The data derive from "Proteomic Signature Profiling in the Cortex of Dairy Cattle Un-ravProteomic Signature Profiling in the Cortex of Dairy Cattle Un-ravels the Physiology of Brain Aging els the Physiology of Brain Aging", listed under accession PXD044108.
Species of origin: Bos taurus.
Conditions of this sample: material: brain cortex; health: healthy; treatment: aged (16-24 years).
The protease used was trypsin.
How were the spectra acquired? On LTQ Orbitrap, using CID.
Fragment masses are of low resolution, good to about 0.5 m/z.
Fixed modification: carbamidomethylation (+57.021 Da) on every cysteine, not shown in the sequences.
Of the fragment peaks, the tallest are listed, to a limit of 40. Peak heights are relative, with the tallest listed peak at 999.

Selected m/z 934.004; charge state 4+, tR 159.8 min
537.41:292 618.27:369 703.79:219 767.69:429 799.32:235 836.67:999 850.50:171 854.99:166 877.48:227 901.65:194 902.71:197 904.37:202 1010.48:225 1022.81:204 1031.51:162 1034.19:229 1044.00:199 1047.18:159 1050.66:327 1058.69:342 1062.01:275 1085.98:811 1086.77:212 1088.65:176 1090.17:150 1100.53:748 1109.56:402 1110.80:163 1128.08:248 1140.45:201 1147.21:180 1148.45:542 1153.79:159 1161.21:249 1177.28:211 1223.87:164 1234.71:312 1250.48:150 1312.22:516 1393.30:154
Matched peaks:
y4	537.41
y11	1234.71
y19 2+	1044.00
y20 2+	1100.53
y24 2+	1312.22
y30 3+	1085.98
y31 3+	1109.56
b14 2+	767.69
b19 2+	1031.51
y15 2+ or y23-H2O 3+	836.67
Possible peptides:
* YQDAPGVEHIPVVQIDLSVPLKVPGMPLSDQYVK via the M+1 peak (low)
* YQDAPGVEHIPVVQ(+0.98)IDLSVPLKVPGMPLSDQYVK (very low)
* YQ(+0.98)DAPGVEHIPVVQIDLSVPLKVPGMPLSDQYVK (very low)
* YQDAPGVEHIPVVQIDLSVPLKVPGMPLSDQ(+0.98)YVK (very low)
Neutral mass: 3731.987 Da (M+1 peak)